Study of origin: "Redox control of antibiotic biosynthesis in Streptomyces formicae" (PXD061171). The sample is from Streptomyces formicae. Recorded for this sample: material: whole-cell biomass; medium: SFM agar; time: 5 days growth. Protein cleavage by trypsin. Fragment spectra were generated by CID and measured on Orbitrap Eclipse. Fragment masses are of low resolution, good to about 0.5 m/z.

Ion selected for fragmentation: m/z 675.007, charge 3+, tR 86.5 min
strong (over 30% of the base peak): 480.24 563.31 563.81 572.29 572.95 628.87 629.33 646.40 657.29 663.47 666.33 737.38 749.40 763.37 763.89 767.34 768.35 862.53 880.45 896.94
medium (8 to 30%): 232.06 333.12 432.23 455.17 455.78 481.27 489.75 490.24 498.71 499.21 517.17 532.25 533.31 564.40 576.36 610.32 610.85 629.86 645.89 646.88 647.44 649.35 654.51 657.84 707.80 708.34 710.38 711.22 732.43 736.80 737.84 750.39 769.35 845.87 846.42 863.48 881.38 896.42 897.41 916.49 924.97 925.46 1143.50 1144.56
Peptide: [+304.2071]-DFVNESFIGTEFTGR [very strong]
Modified residues: a TMTpro tag on the N-terminus
Formula: C85[13C]7H136N20[15N]2O29
Calculated monoisotopic mass: 2022.0019 Da
Explained intensity: 41%
Bonds covered: 9 of 14
From protein: 4-hydroxyproline epimerase (KY5_6953c, A0A291QJT1)
Observed mass: 2021.999 Da
Order not shown by the fragments: D1-V3, N4-F7
What each peak is: 563.31 (b7-18^2) | 628.87 (b8^2) | 767.34 (y7) | 768.35 (y7+i) | 572.29 (b7^2) | 896.94 (b13^2) | 657.29 (b9^2) | 480.24 (y4) | 763.37 (b11-18^2 or b4-17) | 666.33 (b3) | 880.45 (y8) | 846.42 (b12^2) | 1143.50 (b7) | 708.34 (b10^2) | 710.38 (y6) | 481.27 (y4+i) | 924.97 (b14^2) | 232.06 (y2) | 333.12 (y3)